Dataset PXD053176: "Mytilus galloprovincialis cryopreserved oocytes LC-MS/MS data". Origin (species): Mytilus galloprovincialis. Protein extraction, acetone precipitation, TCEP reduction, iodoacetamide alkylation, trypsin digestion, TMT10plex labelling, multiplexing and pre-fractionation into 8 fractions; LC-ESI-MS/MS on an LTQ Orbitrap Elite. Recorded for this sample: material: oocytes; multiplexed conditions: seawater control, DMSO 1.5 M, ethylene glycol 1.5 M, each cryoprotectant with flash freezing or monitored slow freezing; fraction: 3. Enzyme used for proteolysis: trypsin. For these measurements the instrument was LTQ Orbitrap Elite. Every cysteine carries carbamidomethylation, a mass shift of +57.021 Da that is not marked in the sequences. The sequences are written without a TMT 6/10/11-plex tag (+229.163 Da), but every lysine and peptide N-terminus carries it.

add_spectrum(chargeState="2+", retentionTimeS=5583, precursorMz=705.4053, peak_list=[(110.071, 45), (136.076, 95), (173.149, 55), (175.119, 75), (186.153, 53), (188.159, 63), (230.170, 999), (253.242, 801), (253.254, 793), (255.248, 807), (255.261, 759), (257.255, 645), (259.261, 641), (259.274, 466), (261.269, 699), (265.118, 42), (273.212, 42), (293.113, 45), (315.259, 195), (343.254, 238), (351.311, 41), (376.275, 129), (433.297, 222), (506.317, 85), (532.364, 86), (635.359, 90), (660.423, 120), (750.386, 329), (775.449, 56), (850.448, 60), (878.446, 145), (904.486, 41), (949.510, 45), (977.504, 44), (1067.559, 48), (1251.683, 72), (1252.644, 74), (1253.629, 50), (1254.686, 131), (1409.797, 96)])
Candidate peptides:
1. LYEDQVGK (confidence 0.99)
PTMs: only the fixed ones | Theoretical neutral mass: 1408.7968 Da | Share of listed intensity explained: 32% | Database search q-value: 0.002 | Species: Mytilus galloprovincialis | Neutral mass: 1408.796 Da
Annotation:
- imm. Y, 136.08
- intact tag, 230.17
- a1, 315.26
- b1, 343.25
- y1, 376.28
- y2, 433.30
- b2, 506.32
- y3, 532.36
- b3, 635.36
- y4, 660.42
- b4, 750.39
- y5, 775.45
- a5, 850.45
- b5, 878.45
- y6, 904.49
- b6, 977.50
- y7, 1067.56
- parent, 1409.80